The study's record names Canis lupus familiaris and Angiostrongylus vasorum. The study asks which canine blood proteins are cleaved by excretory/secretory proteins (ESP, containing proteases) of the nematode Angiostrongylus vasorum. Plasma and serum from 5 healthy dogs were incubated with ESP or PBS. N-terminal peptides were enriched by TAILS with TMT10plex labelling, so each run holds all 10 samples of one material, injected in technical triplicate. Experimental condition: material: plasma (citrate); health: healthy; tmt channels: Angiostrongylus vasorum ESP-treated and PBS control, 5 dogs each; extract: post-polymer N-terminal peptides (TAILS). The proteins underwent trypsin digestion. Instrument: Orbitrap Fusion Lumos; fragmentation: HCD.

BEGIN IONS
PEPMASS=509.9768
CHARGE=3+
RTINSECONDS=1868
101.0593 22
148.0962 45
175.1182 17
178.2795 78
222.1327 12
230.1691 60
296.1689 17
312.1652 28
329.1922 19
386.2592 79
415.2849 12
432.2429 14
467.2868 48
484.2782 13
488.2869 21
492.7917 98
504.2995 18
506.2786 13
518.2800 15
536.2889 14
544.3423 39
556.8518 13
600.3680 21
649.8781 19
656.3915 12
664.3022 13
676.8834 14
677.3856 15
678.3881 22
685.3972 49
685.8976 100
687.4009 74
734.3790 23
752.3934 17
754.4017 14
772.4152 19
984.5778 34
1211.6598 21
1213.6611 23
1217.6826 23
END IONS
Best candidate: WK[TMT6plex]PK[TMT6plex]NSPGR
Confidence: fairly confident
Mods: a TMT 6/10/11-plex tag on K2 and a TMT 6/10/11-plex tag on K4
Molecular formula: C64[13C]8H116N18[15N]2O16
Precursor error: -0.1 ppm
Protein match: Fibronectin (FN1, Q28275)
Measured neutral mass: 1526.909 Da
Annotation: 175.12: y1+ +R, 329.19: y3+ +PG, 984.58: y7+, 492.79: y7++, 544.34: b2+ +WK[TMT6plex], 556.85: b5++ +PK[TMT6plex]N, 600.37: b6++ +S, 312.17: y3-NH3+, 484.28: y7-NH3++, 504.30: p-NH3+++, 656.39: internal-PK[TMT6plex]NS, 230.17: cleaved tag